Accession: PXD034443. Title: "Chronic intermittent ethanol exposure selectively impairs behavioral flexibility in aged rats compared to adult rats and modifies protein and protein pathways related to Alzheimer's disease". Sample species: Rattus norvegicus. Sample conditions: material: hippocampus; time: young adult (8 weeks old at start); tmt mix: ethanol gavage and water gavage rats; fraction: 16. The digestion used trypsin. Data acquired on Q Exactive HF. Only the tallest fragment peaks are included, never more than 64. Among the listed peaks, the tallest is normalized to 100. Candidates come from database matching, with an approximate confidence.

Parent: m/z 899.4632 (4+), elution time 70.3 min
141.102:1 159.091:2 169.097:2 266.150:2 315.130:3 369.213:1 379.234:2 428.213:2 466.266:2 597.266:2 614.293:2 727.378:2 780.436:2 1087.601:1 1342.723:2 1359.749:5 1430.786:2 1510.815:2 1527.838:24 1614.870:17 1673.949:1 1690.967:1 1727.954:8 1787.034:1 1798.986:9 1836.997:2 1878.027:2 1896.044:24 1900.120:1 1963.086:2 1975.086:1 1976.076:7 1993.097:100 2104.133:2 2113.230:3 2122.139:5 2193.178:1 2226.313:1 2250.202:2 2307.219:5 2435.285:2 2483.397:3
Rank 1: QDALWISTSSAGAGGAEPPALSPAPASPARPVSPAPGR
Conf.: probable, 90%
Mods: none | Formula: C157H248N46O51 | Explained intensity: 94% | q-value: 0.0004 | Organism: Rattus norvegicus | Order not fixed by the main ion series: Q1-A3, S7-A11, G12-A13, P25-R30, P31-R38
Matched peaks:
1993.097,y21+
1896.044,y20+
1527.838,y16+
1614.870,y17+
1798.986,y19+
1727.954,y18+
1976.076,y21-NH3+
1359.749,y14+
2122.139,y22+
2307.219,y25+
315.130,b3+
727.378,b6+
614.293,b5+
466.266,int(PPALS)
597.266,b5-NH3+
169.097,int(PA)
780.436,y8+
2250.202,y24+
266.150,int(PPA)
2435.285,y27+
428.213,b4+
379.234,int(PPAL)
1878.027,y20-H2O+
1342.723,y14-NH3+
1510.815,y16-NH3+
159.091,immonium W
1430.786,y15+
2104.133,y22-H2O+
2193.178,y23+
141.102,int(PA-CO)
1975.086,y21-H2O+
369.213,int(PALS)
1087.601,y11-NH3+